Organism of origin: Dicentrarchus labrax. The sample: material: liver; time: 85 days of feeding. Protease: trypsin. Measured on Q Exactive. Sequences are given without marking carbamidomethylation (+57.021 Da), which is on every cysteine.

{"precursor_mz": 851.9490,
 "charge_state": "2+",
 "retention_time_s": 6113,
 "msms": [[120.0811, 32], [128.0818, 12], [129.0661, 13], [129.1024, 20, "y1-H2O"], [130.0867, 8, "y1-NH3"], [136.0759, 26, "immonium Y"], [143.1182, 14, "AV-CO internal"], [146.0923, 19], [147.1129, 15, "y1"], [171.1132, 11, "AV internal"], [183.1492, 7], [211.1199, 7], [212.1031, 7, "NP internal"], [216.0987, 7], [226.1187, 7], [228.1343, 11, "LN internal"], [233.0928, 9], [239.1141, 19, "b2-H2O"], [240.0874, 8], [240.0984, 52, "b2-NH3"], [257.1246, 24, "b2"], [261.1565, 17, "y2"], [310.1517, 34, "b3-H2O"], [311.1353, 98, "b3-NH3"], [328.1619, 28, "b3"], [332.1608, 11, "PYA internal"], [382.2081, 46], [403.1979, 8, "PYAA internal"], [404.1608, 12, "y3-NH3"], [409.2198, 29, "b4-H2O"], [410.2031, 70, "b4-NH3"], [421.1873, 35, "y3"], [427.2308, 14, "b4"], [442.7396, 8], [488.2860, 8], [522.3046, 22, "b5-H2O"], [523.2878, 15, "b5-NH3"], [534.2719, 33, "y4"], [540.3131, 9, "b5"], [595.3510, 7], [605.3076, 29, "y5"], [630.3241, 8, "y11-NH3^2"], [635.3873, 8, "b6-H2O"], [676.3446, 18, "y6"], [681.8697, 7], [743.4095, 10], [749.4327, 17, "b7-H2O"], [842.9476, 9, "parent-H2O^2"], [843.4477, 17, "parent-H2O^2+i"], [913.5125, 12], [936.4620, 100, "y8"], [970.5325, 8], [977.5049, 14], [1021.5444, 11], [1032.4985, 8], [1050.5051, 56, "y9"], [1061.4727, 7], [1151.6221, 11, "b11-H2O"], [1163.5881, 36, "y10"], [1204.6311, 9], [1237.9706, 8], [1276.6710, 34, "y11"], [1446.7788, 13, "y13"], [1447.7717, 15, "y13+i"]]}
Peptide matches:
1. QQAVLLNPYAALCNK (99%)
Chemical formula: C75H123N21O22S
Calculated monoisotopic mass: 1701.8872 Da
Precursor error: -2.2 ppm
Backbone bonds with an ion: 12 of 14
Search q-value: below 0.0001
Protein match: Tetratricopeptide repeat protein 36 (ttc36, A0A8C4DHZ3)
Location: 155-169
Species: Dicentrarchus labrax
Observed mass: 1701.883 Da
Residues the ladder does not order: P8-Y9